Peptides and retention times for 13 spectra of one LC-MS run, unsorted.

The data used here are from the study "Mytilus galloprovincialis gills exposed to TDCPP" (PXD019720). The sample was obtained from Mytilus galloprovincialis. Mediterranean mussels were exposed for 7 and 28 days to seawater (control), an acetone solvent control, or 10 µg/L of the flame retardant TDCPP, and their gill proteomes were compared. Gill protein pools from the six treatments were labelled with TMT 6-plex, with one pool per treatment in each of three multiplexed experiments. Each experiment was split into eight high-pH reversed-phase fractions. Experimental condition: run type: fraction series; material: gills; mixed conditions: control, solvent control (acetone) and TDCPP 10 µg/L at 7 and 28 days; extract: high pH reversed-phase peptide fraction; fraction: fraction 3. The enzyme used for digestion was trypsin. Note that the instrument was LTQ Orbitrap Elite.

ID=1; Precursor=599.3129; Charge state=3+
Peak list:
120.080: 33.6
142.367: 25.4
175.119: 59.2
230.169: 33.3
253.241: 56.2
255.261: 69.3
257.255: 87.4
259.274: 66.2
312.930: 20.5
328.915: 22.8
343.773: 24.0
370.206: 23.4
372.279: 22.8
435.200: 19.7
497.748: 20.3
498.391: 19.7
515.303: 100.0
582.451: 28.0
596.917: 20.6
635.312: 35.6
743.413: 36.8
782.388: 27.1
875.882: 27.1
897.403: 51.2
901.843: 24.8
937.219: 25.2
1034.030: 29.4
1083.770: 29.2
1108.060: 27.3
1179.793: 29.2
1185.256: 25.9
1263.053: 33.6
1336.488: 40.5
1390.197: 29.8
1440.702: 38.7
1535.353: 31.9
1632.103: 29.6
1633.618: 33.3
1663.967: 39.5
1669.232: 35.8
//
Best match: [+229.1629]-GIDLDRDFTVMER
Certainty: 0.99
Alternative assignments: -
Explained peaks: 515.303 (b3) | 175.119 (y1) | 897.403 (y7) | 743.413 (b5) | 635.312 (y5) | 120.080 (imm. F) | 230.169 (intact tag) | 782.388 (y6) | 372.279 (a2) | 435.200 (y3)
RT (min): 137.6

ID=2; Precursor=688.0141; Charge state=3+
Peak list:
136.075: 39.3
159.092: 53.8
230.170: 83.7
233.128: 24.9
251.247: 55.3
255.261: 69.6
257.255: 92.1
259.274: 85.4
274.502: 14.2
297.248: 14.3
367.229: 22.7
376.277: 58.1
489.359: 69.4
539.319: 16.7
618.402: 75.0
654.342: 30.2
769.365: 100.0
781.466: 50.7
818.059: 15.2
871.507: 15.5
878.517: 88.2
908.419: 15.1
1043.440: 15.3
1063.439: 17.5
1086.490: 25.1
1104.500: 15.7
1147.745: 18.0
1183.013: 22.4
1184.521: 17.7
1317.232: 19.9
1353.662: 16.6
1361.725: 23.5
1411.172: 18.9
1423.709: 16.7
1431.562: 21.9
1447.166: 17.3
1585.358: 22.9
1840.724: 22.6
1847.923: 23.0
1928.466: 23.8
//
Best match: [+229.1629]-HTADDWNDPYELK[+229.1629]
Certainty: 0.99
Alternative assignments: -
Explained peaks: 769.365 (b5) | 878.517 (y5) | 230.170 (intact tag) | 618.402 (y3) | 489.359 (y2) | 376.277 (y1) | 159.092 (imm. W) | 781.466 (y4) | 136.075 (imm. Y) | 654.342 (b4) | 367.229 (b1) | 1184.521 (b8) | 539.319 (b3)
RT (min): 113.7

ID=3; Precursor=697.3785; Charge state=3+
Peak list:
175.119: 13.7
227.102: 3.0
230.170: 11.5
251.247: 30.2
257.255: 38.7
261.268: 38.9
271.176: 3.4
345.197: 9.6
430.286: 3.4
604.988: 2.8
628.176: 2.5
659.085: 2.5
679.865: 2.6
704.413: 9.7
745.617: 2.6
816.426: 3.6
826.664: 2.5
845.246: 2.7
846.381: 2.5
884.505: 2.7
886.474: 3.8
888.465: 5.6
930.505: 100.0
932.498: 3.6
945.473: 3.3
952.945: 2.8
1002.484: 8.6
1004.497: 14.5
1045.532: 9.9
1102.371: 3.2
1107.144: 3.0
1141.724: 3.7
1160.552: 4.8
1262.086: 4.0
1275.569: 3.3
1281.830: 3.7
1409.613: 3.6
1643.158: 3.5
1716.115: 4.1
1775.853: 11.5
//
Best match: [+229.1629]-DIK[+229.1629]DDDPEMTAIIR
Certainty: 0.99
Alternative assignments: -
Explained peaks: 930.505 (y8) | 175.119 (y1) | 230.170 (intact tag) | 1045.532 (y9) | 704.413 (y6) | 345.197 (b1) | 1160.552 (y10) | 816.426 (y7-NH3) | 430.286 (a2) | 271.176 (y2-NH3) | 227.102 (int PE)
RT (min): 126.8

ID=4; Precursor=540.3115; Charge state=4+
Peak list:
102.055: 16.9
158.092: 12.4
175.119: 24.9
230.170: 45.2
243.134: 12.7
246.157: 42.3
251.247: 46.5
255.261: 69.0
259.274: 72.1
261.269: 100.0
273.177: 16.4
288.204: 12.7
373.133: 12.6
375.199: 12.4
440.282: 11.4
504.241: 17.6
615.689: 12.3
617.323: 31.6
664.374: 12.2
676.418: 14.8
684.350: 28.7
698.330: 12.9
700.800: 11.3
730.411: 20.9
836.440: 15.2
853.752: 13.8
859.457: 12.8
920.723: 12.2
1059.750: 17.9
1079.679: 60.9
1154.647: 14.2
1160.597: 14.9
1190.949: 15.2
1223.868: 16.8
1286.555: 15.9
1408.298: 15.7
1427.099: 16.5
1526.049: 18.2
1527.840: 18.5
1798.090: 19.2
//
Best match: [+229.1629]-AREDQLK[+229.1629]ELLEEAR
Certainty: 0.99
Alternative assignments: -
Explained peaks: 230.170 (intact tag) | 246.157 (y2) | 617.323 (y5) | 684.350 (b4-NH3) | 175.119 (y1) | 730.411 (y6) | 504.241 (y4) | 102.055 (imm. E) | 859.457 (y7) | 373.133 (int EDQ) | 158.092 (y1-NH3) | 375.199 (y3) | 440.282 (b2-NH3)
RT (min): 131.2

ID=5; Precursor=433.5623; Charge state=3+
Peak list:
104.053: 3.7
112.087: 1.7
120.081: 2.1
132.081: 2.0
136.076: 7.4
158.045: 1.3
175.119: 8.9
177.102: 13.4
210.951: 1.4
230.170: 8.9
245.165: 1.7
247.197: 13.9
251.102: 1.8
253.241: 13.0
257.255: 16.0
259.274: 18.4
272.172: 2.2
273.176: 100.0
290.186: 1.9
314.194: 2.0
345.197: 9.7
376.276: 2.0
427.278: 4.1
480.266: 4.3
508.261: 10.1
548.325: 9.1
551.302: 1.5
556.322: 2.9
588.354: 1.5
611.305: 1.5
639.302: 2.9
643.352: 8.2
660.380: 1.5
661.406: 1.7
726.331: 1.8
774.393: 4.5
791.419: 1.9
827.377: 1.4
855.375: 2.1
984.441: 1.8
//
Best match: [+229.1629]-DYMSEIRR
Certainty: 0.99
Alternative assignments: -
Explained peaks: 508.261 (b2) | 345.197 (b1) | 175.119 (y1) | 230.170 (intact tag) | 643.352 (y5-NH3) | 136.076 (imm. Y) | 774.393 (y6-NH3) | 480.266 (a2) | 427.278 (y3-NH3) | 104.053 (imm. M) | 639.302 (b3) | 556.322 (y4-NH3) | 855.375 (b5) | 314.194 (y2-NH3) | 791.419 (y6) | 726.331 (b4) | 112.087 (imm. R-NH3) | 611.305 (a3) | 660.380 (y5) | 827.377 (a5)
RT (min): 74.1

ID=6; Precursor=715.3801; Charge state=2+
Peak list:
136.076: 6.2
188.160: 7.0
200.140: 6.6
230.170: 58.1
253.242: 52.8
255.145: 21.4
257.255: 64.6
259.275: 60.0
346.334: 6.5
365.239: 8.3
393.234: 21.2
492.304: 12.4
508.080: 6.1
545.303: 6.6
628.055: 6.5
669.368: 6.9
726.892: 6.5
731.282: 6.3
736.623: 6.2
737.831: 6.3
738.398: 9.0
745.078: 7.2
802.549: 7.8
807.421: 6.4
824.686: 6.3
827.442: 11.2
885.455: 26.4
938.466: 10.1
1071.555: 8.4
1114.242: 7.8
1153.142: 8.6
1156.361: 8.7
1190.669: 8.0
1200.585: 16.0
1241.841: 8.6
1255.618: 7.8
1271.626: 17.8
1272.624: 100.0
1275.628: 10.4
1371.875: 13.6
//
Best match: [+229.1629]-YVYTEVSSPR
Certainty: 0.99
Alternative assignments: -
Explained peaks: 230.170 (intact tag) | 885.455 (b5) | 255.145 (y2-NH3) | 393.234 (b1) | 492.304 (b2) | 938.466 (y8) | 738.398 (b4-H2O) | 1071.555 (b7) | 365.239 (a1) | 545.303 (y5) | 136.076 (imm. Y)
RT (min): 91.6

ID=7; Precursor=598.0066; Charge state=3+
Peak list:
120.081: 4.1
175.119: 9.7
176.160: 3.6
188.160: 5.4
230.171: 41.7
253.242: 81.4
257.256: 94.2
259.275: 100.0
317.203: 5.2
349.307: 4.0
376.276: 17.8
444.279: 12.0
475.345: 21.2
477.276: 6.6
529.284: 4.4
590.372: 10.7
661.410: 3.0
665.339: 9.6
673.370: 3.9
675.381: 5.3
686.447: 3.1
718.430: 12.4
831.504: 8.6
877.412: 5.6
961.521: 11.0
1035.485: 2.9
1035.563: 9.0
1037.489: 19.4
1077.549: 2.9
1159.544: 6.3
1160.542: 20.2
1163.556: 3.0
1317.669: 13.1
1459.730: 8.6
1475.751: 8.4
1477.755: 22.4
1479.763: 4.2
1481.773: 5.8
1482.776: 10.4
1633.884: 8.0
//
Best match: [+229.1629]-K[+229.1629]EDNEGADVK[+229.1629]
Certainty: 0.99
Alternative assignments: -
Explained peaks: 230.171 (intact tag) | 475.345 (y2) | 376.276 (y1) | 1317.669 (b8) | 718.430 (y5) | 961.521 (y7) | 590.372 (y3) | 831.504 (b3) | 529.284 (b5-NH3++) | 661.410 (y4)
RT (min): 54.1

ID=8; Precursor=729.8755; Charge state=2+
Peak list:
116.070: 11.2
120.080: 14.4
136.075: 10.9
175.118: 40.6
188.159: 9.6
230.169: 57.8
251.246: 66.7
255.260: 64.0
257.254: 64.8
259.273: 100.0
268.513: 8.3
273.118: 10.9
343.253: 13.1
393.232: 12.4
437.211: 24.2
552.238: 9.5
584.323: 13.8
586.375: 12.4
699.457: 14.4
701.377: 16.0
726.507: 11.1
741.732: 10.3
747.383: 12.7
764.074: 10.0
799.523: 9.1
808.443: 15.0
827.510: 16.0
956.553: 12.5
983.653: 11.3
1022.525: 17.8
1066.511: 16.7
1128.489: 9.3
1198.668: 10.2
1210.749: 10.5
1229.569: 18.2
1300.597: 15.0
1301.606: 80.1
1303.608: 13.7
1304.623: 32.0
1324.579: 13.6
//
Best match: [+229.1629]-YSLTNVDFDR
Certainty: 0.99
Alternative assignments: -
Explained peaks: 230.169 (intact tag) | 175.118 (y1) | 437.211 (y3) | 1022.525 (b7) | 1066.511 (y9) | 808.443 (b5) | 120.080 (imm. F) | 393.232 (b1) | 273.118 (y2-NH3) | 136.075 (imm. Y) | 552.238 (y4)
RT (min): 128.2

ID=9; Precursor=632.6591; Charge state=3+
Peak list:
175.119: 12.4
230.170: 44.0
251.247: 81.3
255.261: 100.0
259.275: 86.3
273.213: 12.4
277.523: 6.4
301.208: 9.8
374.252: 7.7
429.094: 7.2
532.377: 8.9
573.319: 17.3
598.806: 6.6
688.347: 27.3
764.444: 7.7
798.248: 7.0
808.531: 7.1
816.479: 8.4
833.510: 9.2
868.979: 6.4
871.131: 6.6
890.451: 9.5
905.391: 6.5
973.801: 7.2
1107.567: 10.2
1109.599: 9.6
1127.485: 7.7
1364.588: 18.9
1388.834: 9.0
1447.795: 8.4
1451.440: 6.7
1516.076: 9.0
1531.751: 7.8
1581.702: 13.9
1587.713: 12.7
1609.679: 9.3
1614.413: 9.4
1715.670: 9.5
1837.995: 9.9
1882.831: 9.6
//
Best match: [+229.1629]-ATGNDC[+57.0215]GGTSVDK[+229.1629]R
Certainty: 0.99
Alternative assignments: -
Explained peaks: 230.170 (intact tag) | 688.347 (b5) | 1364.588 (b12) | 573.319 (b4) | 273.213 (a1) | 175.119 (y1) | 301.208 (b1) | 833.510 (y5) | 532.377 (y2) | 816.479 (y5-NH3) | 905.391 (b7)
RT (min): 39.8

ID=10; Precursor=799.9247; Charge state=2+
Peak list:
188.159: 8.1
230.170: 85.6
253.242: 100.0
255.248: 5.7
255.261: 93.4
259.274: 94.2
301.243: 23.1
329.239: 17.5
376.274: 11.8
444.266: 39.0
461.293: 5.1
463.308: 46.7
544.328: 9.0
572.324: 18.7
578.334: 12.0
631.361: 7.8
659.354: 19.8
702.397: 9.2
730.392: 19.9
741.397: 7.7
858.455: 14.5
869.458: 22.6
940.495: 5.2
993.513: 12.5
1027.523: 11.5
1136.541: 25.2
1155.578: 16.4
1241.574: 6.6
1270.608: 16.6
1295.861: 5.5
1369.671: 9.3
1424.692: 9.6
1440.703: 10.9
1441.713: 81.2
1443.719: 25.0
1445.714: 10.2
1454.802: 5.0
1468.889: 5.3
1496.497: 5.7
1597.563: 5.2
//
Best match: [+229.1629]-VDQSAAGYDSK[+229.1629]
Certainty: 0.99
Alternative assignments: -
Explained peaks: 230.170 (intact tag) | 463.308 (y2) | 444.266 (b2) | 1136.541 (b9) | 301.243 (a1) | 869.458 (y6) | 730.392 (b5) | 659.354 (b4) | 572.324 (b3) | 329.239 (b1) | 1270.608 (y10) | 1155.578 (y9) | 858.455 (b7) | 578.334 (y3) | 376.274 (y1) | 1027.523 (y8) | 702.397 (a5) | 544.328 (a3) | 631.361 (a4) | 741.397 (y4) | 940.495 (y7)
RT (min): 77.5

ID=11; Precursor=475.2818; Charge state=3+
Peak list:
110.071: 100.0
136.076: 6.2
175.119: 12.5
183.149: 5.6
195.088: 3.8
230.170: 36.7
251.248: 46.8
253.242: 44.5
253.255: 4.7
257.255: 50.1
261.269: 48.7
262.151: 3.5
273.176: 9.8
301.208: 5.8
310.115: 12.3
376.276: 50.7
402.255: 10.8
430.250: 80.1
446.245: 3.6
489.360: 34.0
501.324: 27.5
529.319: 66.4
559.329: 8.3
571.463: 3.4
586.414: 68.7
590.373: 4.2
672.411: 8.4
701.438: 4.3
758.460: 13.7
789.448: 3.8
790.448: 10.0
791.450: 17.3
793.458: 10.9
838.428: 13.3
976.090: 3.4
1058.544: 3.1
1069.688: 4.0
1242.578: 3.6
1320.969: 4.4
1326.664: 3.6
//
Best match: [+229.1629]-AEVHGDPLK[+229.1629]
Certainty: 0.99
Alternative assignments: -
Explained peaks: 110.071 (imm. H) | 430.250 (b2) | 586.414 (y3) | 529.319 (b3) | 376.276 (y1) | 230.170 (intact tag) | 489.360 (y2) | 501.324 (a3) | 758.460 (y5) | 838.428 (b6) | 310.115 (int HGD) | 402.255 (a2) | 301.208 (b1) | 701.438 (y4) | 195.088 (int HG)
RT (min): 66.4

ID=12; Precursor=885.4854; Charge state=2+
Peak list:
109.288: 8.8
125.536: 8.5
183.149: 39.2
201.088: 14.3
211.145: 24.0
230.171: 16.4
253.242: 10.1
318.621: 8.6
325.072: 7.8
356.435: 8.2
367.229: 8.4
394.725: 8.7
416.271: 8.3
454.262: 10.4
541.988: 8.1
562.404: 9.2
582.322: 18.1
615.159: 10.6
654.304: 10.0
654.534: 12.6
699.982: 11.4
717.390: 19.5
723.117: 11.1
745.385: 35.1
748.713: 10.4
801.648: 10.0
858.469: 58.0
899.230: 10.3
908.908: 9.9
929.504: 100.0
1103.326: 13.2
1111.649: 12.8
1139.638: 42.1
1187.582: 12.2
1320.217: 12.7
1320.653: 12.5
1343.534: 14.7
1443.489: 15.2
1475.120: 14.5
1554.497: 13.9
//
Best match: [+229.1629]-HSQYLAPLIIAEAD
Certainty: 0.99
Alternative assignments: -
Explained peaks: 929.504 (b6) | 858.469 (b5) | 1139.638 (b8) | 745.385 (b4) | 717.390 (a4) | 582.322 (b3) | 230.171 (intact tag) | 1111.649 (a8) | 454.262 (b2) | 367.229 (b1)
RT (min): 158.7

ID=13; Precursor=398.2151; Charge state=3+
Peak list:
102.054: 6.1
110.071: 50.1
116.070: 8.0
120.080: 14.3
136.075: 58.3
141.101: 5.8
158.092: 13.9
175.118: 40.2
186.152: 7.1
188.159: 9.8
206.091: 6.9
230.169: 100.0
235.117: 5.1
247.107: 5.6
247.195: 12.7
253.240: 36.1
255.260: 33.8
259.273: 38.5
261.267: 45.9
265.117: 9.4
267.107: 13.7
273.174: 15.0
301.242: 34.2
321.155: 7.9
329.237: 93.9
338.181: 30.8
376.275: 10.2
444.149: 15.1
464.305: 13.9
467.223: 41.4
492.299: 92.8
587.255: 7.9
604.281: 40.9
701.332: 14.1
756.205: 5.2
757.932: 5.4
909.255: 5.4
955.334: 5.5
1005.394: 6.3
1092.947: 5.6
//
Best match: [+229.1629]-VYPHEYR
Certainty: 0.99
Alternative assignments: -
Explained peaks: 230.169 (intact tag) | 329.237 (b1) | 492.299 (b2) | 136.075 (imm. Y) | 110.071 (imm. H) | 467.223 (y3) | 604.281 (y4) | 175.118 (y1) | 301.242 (a1) | 338.181 (y2) | 701.332 (y5) | 464.305 (a2) | 158.092 (y1-NH3) | 267.107 (int HE) | 587.255 (y4-NH3) | 321.155 (y2-NH3) | 102.054 (imm. E) | 235.117 (int PH)
RT (min): 46.2